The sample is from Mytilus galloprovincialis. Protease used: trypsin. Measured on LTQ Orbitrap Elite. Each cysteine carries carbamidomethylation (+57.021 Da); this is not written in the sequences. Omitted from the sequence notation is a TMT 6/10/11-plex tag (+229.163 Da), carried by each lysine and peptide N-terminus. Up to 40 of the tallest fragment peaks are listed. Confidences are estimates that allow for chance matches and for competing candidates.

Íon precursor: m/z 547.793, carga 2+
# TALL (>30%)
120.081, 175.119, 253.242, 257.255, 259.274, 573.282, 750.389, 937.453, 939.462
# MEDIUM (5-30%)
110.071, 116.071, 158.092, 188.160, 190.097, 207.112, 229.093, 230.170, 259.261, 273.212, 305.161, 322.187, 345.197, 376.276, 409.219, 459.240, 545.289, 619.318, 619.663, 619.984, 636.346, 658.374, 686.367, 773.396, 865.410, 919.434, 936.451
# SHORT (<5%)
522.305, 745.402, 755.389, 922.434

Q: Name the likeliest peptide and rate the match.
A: {"DNNISFR": "very strong, 99%"}

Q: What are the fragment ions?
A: imm(F) at 120.081; y1-NH3+ at 158.092; y1+ at 175.119; tag ion at 230.170; y2-NH3+ at 305.161; y2+ at 322.187; b1+ at 345.197; y3+ at 409.219; b2+ at 459.240; y4+ at 522.305; a3+ at 545.289; b3+ at 573.282; y5-NH3+ at 619.318; y5+ at 636.346; a4+ at 658.374; b4+ at 686.367; a5+ at 745.402; y6+ at 750.389; b5-H2O+ at 755.389; b5+ at 773.396

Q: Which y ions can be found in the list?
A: y1, y2, y3, y4, y5 and y6.

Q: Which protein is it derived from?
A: glutamine--fructose-6-phosphate transaminase (isomerizing) (MGAL_10B057027, A0A8B6ETS8), residues 170 to 176.

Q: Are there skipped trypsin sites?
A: It has none.